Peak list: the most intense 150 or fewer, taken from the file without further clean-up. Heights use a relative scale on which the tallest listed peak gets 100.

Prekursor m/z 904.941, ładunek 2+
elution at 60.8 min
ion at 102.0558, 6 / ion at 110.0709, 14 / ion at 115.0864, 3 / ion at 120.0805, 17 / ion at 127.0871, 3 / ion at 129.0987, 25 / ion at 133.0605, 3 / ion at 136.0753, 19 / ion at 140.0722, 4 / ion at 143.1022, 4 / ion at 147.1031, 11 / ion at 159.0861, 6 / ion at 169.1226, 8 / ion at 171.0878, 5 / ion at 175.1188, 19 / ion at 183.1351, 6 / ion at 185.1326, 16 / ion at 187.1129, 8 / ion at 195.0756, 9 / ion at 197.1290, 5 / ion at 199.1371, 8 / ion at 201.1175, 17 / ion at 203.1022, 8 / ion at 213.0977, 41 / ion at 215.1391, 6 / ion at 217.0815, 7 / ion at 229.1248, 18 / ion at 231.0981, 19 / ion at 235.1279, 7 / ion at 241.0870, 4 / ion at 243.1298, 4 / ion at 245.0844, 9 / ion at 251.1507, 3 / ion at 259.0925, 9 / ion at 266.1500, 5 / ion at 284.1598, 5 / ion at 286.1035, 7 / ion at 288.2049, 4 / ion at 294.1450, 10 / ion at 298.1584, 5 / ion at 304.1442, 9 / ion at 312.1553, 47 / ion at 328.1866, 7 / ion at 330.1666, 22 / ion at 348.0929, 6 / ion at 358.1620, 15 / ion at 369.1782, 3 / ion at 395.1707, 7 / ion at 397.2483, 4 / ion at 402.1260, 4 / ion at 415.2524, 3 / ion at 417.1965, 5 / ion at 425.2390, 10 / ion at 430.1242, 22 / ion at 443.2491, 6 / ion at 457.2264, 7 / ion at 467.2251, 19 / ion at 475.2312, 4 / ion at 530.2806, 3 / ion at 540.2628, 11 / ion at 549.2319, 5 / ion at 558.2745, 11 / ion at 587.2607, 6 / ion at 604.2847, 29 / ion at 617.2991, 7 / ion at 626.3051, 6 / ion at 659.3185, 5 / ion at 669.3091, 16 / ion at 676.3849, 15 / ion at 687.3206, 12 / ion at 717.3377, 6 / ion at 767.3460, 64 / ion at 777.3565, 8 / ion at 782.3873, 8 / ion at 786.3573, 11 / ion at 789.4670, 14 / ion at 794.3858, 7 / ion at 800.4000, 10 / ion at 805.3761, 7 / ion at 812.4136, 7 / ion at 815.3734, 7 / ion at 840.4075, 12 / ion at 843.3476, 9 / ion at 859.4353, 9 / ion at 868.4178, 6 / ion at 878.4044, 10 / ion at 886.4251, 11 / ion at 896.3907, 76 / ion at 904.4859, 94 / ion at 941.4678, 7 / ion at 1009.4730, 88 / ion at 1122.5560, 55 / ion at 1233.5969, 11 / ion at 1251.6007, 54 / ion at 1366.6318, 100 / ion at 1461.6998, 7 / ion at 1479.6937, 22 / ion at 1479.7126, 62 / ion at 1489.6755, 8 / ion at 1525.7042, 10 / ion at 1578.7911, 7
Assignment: ETVLDELLEYHYER (prob. 0.99)
PTMs: none | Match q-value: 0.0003 | Measured neutral mass: 1807.867 Da
What each peak is: 175.1188 is y1 +R, 467.2251 is y3 +YE, 604.2847 is y4 +H, 767.3460 is y5 +Y, 896.3907 is y6 +E, 1009.4730 is y7 +L, 1122.5560 is y8 +L, 1251.6007 is y9 +E, 626.3051 is y9++, 1366.6318 is y10 +D, 1479.7126 is y11 +L, 1578.7911 is y12 +V, 231.0981 is b2 +ET, 330.1666 is b3 +V, 443.2491 is b4 +L, 558.2745 is b5 +D, 687.3206 is b6 +E, 800.4000 is b7 +L, 587.2607 is y4-NH3, 1233.5969 is y9-H2O, 617.2991 is y9-H2O++, 1461.6998 is y11-H2O, 312.1553 is b3-H2O, 425.2390 is b4-H2O, 540.2628 is b5-H2O, 669.3091 is b6-H2O, 782.3873 is b7-H2O, 102.0558 is a1, 203.1022 is a2, 415.2524 is a4, 530.2806 is a5, 328.1866 is internal VLD, 358.1620 is internal LDE, 457.2264 is internal VLDE, 110.0709 is immonium H, 136.0753 is immonium Y

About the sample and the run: Enzyme used for proteolysis: trypsin.